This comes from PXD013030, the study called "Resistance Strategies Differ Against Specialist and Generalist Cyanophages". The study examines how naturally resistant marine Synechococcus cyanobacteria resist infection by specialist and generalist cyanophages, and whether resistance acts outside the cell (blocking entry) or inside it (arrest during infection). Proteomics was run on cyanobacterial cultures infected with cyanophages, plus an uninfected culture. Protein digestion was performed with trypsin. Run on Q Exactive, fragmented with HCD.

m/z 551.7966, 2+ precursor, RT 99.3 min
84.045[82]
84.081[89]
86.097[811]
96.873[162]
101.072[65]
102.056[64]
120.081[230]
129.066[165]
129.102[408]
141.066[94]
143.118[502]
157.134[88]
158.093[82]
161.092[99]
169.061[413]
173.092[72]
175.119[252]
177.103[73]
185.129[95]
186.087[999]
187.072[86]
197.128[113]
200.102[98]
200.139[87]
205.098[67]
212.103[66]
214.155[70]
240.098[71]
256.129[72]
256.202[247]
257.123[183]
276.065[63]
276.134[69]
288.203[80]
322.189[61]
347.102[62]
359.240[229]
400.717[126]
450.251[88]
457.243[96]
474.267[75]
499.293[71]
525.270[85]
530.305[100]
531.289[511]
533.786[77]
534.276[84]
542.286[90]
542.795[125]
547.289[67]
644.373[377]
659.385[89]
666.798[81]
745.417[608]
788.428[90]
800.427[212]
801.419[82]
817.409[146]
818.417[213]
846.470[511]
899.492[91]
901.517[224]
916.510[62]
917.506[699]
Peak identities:
  175.12 y1 +R
  288.20 y2 +L
  359.24 y3 +A
  474.27 y4 +N[Deamidated]
  531.29 y5 +G
  644.37 y6 +L
  745.42 y7 +T
  846.47 y8 +T
  917.51 y9 +A
  186.09 b2 +GQ
  257.12 b3 +A
  457.24 y4-NH3
  899.49 y9-H2O
  450.25 y9-H2O^2+
  169.06 b2-NH3
  240.10 b3-NH3
  158.09 a2
  542.80 prec-H2O^2+
  157.13 internal AL-CO
  173.09 internal AT
  185.13 internal AL
  187.07 internal N[Deamidated]A
  200.10 internal QA
  84.05 imm Q-NH3
  86.10 imm L/I
  101.07 imm Q
Best hit: GQATTLGN[Deamidated]ALR (0.99)
Modifications: deamidation on N8 | Formula: C45H79N15O17 | Measured neutral mass: 1101.579 Da | Stretches of unproven order: G1-Q2